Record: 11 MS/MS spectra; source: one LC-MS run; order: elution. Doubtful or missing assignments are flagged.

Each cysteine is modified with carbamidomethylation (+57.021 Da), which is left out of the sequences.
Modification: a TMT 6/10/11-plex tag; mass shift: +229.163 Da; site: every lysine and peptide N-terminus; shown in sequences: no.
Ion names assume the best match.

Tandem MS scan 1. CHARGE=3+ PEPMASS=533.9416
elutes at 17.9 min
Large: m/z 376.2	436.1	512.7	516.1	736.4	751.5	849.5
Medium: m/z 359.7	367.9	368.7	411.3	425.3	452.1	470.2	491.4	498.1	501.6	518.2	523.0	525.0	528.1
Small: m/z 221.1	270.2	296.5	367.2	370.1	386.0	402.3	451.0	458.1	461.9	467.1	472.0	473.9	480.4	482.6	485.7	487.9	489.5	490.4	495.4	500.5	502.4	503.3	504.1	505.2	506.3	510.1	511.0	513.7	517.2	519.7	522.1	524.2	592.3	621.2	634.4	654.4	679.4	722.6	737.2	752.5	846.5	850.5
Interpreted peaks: 376.2: y7++, 425.3: y3+, 505.2: b2+, 654.4: y6+, 679.4: b4+, 736.4: b5+, 737.2: b5+ isotope, 751.5: y7+, 752.5: y7+ isotope, 849.5: b6+, 850.5: b6+ isotope
Best match: M(ox)QSSGIPN(deam)GGHIR
ID confidence: 0.95
Next best: -
Residues whose order the peaks leave open: M1-Q2, N8-G10, H11-R13

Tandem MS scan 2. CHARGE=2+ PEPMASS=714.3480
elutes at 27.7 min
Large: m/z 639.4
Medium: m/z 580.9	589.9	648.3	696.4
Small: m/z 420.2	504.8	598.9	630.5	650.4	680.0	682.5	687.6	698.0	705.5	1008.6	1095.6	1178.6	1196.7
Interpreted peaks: 420.2: y4+, 705.5: parent-H2O++, 1008.6: b7+, 1095.6: b8+, 1178.6: b9-H2O+, 1196.7: b9+
Best match: LSSEM(ox)NTSTVN
ID confidence: 0.90
Next best: -
Residues whose order the peaks leave open: L1-T7, V10-N11

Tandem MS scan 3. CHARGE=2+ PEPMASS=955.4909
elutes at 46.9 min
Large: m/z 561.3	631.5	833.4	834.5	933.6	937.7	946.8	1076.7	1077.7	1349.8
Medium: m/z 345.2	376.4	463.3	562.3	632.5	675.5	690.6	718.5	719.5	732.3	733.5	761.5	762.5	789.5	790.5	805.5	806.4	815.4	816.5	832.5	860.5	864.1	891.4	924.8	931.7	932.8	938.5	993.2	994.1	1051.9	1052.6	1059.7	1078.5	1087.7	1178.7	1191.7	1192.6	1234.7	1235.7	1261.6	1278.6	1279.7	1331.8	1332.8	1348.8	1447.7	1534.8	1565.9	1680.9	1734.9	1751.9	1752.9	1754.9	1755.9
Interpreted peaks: 345.2: b1+, 376.4: y1+, 463.3: y2+, 561.3: b3+, 562.3: b3+ isotope, 631.5: y4+, 675.5: b4+, 718.5: y5+, 719.5: y5+ isotope, 732.3: b5+, 805.5: a6+, 815.4: b6-H2O+, 832.5: y6+, 833.4: b6+, 1076.7: y8+, 1077.7: b8+, 1078.5: b8+ isotope, 1191.7: b9+, 1234.7: y10+, 1261.6: b10-NH3+, 1278.6: b10+, 1331.8: y11-NH3+, 1348.8: y11+
Best match: DTDNGTPFNSPASK via the M+1 peak
ID confidence: 0.95
Next best: -
Residues whose order the peaks leave open: T2-D3, P7-F8, P11-A12

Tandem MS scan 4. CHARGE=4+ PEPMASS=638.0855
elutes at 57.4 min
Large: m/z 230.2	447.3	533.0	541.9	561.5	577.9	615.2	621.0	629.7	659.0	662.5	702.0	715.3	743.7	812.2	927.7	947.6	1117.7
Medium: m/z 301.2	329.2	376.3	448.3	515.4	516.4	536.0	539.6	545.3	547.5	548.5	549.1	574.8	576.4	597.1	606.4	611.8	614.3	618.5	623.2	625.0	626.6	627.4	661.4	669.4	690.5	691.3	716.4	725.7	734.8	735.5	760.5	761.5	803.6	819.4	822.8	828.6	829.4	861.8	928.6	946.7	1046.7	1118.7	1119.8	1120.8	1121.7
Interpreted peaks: 376.3: y1+, 447.3: y2+, 448.3: y2+ isotope, 533.0: b8++, 541.9: y12+++, 545.3: b3+, 549.1: b13+++, 561.5: b9++, 576.4: y3+, 577.9: b14+++, 621.0: b15+++, 690.5: y4+, 691.3: y4+ isotope, 702.0: b17+++, 715.3: y10++, 743.7: y11++, 812.2: y12++, 819.4: y5+, 828.6: b6+, 927.7: b7+, 928.6: b7+ isotope, 1046.7: b8-H2O+
Best match: LSN(deam)GLLVHGPQCHSENEAK
ID confidence: 0.95
Next best: -
Residues whose order the peaks leave open: L1-N3, G4-L6, P10-H13

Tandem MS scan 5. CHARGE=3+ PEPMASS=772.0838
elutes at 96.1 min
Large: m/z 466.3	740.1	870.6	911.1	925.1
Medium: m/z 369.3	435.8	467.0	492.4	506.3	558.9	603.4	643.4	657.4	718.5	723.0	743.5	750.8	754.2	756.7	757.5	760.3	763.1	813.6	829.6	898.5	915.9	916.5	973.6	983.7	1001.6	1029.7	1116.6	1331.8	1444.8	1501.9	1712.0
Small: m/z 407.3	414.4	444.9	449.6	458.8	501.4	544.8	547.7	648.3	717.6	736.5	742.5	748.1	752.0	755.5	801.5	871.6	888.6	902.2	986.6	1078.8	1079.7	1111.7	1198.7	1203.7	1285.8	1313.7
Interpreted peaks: 369.3: y3+, 407.3: y7++, 414.4: b2+, 435.8: y8++, 466.3: y4+, 492.4: y9++, 501.4: b3+, 558.9: b9++, 603.4: y5+, 643.4: y12++, 723.0: b12++, 742.5: b13-H2O++, 801.5: b6+, 813.6: y7+, 870.6: y8+, 871.6: y8+ isotope, 888.6: a7+, 898.5: b7-H2O+ or y17-H2O++, 916.5: b7+, 925.1: b16++, 973.6: b17++, 983.7: y9+, 986.6: y19++, 1001.6: a8+, 1029.7: b8+, 1111.7: y10+, 1116.6: b9+, 1198.7: y11+, 1203.7: b10+, 1285.8: y12+, 1313.7: b11-H2O+, 1331.8: b11+, 1444.8: b12+, 1501.9: b13+, 1712.0: b15+
Best match: LASQGDS(fo)ISSQLGPIHPPPR
ID confidence: 0.45
Next best: LAS(fo)QGDSISSQLGPIHPPPR (0.30); LASQGDSIS(fo)SQLGPIHPPPR (0.10)
Localization is not certain.

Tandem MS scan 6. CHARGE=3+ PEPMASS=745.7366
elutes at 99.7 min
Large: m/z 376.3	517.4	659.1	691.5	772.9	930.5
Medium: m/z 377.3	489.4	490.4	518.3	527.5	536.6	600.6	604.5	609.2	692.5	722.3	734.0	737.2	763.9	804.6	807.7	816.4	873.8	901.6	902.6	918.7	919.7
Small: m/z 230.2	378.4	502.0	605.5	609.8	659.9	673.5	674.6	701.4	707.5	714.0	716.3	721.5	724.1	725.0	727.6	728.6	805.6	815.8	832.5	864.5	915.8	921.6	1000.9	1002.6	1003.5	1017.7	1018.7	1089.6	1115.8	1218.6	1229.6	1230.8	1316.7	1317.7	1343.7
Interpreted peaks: 376.3: y1+, 377.3: y1+ isotope, 489.4: y2+, 502.0: b8++, 517.4: b3+, 518.3: b3+ isotope, 536.6: b9-H2O++, 604.5: y3+, 605.5: y3+ isotope, 659.1: b11++, 673.5: y4-H2O+, 691.5: y4+, 692.5: y4+ isotope, 772.9: b13++, 804.6: y5+, 805.6: y5+ isotope, 864.5: b15-H2O++, 873.8: b15++, 901.6: b7+, 902.6: b7+ isotope, 918.7: y6+, 919.7: y6+ isotope, 1002.6: b8+, 1017.7: y7+, 1089.6: b9+, 1316.7: b11+
Best match: SAEPGTETSQVNLSDLK via the M+1 peak
ID confidence: 0.40
Next best: SAEPGTETSQ(deam)VNLSDLK (0.35); SAEPGTETSQVN(deam)LSDLK (0.20)
Either deamidation, or the instrument picked a heavier isotope.

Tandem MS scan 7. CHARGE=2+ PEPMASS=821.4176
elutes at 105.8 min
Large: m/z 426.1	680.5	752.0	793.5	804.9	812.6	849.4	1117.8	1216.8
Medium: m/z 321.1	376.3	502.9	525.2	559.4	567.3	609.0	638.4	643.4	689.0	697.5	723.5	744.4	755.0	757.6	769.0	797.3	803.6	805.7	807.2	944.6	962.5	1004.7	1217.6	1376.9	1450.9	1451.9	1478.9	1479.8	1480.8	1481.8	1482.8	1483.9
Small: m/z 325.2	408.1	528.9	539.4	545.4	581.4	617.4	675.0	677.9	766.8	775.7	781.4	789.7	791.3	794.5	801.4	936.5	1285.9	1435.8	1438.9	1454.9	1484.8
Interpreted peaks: 408.1: y3-H2O+, 426.1: y3+, 502.9: b7++, 525.2: y4+, 539.4: a3+, 559.4: b8++, 567.3: b3+, 609.0: b9++, 638.4: y5+, 680.5: b4+, 689.0: b10++, 769.0: b11++, 775.7: b5-H2O+, 793.5: b5+, 794.5: b5+ isotope, 812.6: parent-H2O++, 849.4: y7+, 944.6: y8-H2O+, 962.5: y8+, 1004.7: b7+, 1117.8: b8+, 1216.8: b9+, 1376.9: b10+
Best match: AHEILPNLVCCS
ID confidence: 0.99
Next best: -
Residues whose order the peaks leave open: A1-E3, P6-N7

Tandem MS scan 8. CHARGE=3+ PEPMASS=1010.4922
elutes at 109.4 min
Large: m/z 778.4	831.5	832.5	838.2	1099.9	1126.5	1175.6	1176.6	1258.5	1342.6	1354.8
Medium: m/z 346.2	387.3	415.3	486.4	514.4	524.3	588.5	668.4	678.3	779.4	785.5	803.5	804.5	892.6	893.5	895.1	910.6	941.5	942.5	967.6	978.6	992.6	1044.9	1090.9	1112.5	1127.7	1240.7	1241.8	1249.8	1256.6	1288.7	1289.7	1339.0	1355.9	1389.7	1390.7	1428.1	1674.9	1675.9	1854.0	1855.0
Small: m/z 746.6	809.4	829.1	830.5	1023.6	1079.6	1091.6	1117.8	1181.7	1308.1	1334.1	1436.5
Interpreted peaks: 346.2: y3+, 387.3: a2+, 415.3: b2+, 486.4: a3+, 514.4: b3+, 588.5: y10++, 668.4: b5+, 746.6: b13-H2O++, 778.4: y7+, 779.4: y7+ isotope, 803.5: a6+, 829.1: y15-H2O++, 831.5: b6+, 832.5: b6+ isotope, 838.2: y15++, 910.6: b7-H2O+, 941.5: y8+, 942.5: y8+ isotope, 967.6: b17-H2O++, 1044.9: b18++, 1099.9: y20++, 1117.8: b19-H2O++, 1126.5: b19++, 1175.6: y10+, 1176.6: y10+ isotope, 1181.7: y21++, 1240.7: b10+, 1241.8: b10+ isotope, 1249.8: y23-H2O++, 1256.6: b21++, 1258.5: y23++, 1288.7: y11+, 1289.7: y11+ isotope, 1308.1: y24++, 1342.6: b23++, 1389.7: y12+, 1390.7: y12+ isotope, 1428.1: b25++, 1674.9: y15+
Best match: GQVPGYPPSQN(deam)PGMTLPHYPYGDGNR
ID confidence: 0.60
Next best: GQVPGYPPSQ(deam)NPGMTLPHYPYGDGNR (0.20); GQVPGYPPSQNPGMTLPHYPYGDGNR via the M+1 peak (0.10)
Either deamidation, or the instrument picked a heavier isotope.

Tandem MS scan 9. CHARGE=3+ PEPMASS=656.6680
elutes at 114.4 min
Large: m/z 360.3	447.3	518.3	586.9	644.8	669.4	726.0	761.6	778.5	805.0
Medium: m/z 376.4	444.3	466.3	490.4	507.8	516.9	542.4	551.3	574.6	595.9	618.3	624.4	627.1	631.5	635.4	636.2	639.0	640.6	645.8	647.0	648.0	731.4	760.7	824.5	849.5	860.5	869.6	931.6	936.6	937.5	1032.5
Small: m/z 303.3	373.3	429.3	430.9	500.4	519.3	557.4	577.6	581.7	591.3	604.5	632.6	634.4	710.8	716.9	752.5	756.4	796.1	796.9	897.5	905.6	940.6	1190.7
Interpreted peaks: 303.3: y2+, 360.3: y3+, 429.3: y4-H2O+, 447.3: y4+, 466.3: b7++, 500.4: y5-H2O+, 516.9: b8++, 518.3: y5+, 551.3: b9-H2O++, 586.9: b10-H2O++, 595.9: b10++, 618.3: b4+, 631.5: y6+, 632.6: y6+ isotope, 669.4: b11++, 726.0: b12++, 731.4: b5+, 752.5: b13-H2O++, 761.6: b13++, 778.5: y7+, 805.0: b14++, 824.5: b15-H2O++, 849.5: y8+, 860.5: b6+, 897.5: b16++, 931.6: b7+, 936.6: y9+, 1032.5: b8+, 1190.7: b10+
Best match: N(deam)SGELEATSAFLASGQR
ID confidence: 0.98
Next best: -
Residues whose order the peaks leave open: N1-E4

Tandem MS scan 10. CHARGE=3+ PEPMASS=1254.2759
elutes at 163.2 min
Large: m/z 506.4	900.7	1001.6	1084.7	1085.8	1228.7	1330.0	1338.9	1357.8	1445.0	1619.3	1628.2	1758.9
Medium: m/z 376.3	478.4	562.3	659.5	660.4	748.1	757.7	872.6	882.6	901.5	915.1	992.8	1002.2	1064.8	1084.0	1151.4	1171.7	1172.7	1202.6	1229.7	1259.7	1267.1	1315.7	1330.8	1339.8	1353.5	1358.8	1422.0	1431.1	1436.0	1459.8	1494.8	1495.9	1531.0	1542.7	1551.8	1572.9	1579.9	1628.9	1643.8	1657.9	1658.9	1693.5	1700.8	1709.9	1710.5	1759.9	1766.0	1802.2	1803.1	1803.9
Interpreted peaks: 376.3: y1+, 478.4: a2+, 506.4: b2+, 562.3: y2+, 659.5: y3+, 660.4: y3+ isotope, 748.1: y12++, 757.7: b5+, 872.6: b6+, 882.6: y6-H2O+, 900.7: y6+, 901.5: y6+ isotope, 992.8: y17-H2O++, 1001.6: b7+ or y17++, 1084.7: y8+, 1151.4: y20++, 1171.7: y9+, 1172.7: y9+ isotope, 1228.7: y10+, 1229.7: y10+ isotope, 1259.7: b9+, 1267.1: b21++, 1315.7: y23++, 1330.8: b10+, 1338.9: b23++, 1357.8: y11+, 1358.8: y11+ isotope, 1431.1: b25++, 1445.0: y25++, 1459.8: b11+, 1494.8: y12+, 1495.9: y12+ isotope, 1531.0: y27++, 1572.9: b12+, 1628.2: y29++, 1643.8: b13+, 1657.9: y13+, 1758.9: b14+, 1759.9: b14+ isotope
Best match: LYPPGDEEEAELADSSGLYHEGSPSPGSPWK via the M+1 peak
ID confidence: 0.99
Next best: -
Residues whose order the peaks leave open: L1-Y2, S15-L18, P24-S25, P26-S28

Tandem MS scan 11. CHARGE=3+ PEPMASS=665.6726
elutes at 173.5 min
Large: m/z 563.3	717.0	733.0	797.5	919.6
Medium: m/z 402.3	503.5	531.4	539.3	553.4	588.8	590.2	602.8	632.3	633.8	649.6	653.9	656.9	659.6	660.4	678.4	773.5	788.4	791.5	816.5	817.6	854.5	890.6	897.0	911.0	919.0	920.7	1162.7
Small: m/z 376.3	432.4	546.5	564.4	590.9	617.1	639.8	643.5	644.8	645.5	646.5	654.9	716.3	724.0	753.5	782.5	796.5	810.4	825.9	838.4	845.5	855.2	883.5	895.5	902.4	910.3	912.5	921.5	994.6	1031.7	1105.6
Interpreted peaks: none
Best match: unassigned

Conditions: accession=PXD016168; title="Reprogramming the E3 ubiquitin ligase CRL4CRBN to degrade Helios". Sampled organism(s): Homo sapiens. Experimental condition: run type: fraction series; strain: Jurkat; material: cells; health: T-cell acute lymphoblastic leukemia cell line; time: 4 hours; tmt channels: vehicle (DMSO) x3, ALV1 1 µM, ALV2 1 µM; fraction: 17. Proteins were subjected to digestion with trypsin. Which instrument and fragmentation? Orbitrap Fusion Lumos and CID. Fragments were measured at unit resolution, so match them within 0.5 m/z.